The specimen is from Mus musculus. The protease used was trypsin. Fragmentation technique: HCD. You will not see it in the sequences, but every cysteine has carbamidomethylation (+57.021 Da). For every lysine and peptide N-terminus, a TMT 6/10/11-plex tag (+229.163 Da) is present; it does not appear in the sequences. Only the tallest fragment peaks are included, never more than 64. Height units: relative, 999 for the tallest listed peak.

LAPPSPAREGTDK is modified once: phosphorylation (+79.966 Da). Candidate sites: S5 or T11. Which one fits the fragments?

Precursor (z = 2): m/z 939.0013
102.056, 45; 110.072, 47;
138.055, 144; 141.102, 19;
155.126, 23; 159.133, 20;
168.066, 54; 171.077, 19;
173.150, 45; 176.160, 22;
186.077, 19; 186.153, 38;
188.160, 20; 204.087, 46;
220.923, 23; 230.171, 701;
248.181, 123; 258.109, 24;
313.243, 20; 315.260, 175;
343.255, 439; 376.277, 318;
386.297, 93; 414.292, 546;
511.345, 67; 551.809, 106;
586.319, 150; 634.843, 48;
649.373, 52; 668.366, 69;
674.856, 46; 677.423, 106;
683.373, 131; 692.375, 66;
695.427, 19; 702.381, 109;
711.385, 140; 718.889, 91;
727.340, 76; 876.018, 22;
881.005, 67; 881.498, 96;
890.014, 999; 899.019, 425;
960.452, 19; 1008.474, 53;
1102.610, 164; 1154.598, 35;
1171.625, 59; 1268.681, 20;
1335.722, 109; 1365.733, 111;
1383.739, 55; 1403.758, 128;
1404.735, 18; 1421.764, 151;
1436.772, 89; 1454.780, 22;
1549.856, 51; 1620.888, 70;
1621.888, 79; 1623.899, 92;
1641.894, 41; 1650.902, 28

Modification site S5, peptide LAPPS(+79.97)PAREGTDK. The observation of y8^2 at 551.809, y4 at 649.373 and y8 at 1102.610 is consistent with S5 and inconsistent with T11.

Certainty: confident, 99%
Peak annotations: y1 (376.277), y4 (649.373), y8 (1102.610), y8^2 (551.809), b1 (343.255), b2 (414.292), b3 (511.345), y9-H3PO4 (1171.625), y9-H3PO4^2 (586.319), y10-H3PO4 (1268.681), y10-H3PO4^2 (634.843), y11-H3PO4 (1365.733), y11-H3PO4^2 (683.373), y12-H3PO4 (1436.772), y12-H3PO4^2 (718.889), b5-H3PO4 (677.423), b12-H3PO4 (1403.758), b12-H3PO4^2 (702.381), a1 (315.260), a2 (386.297), precursor-H3PO4^2 (890.014), E immonium (102.056), whole tag (230.171)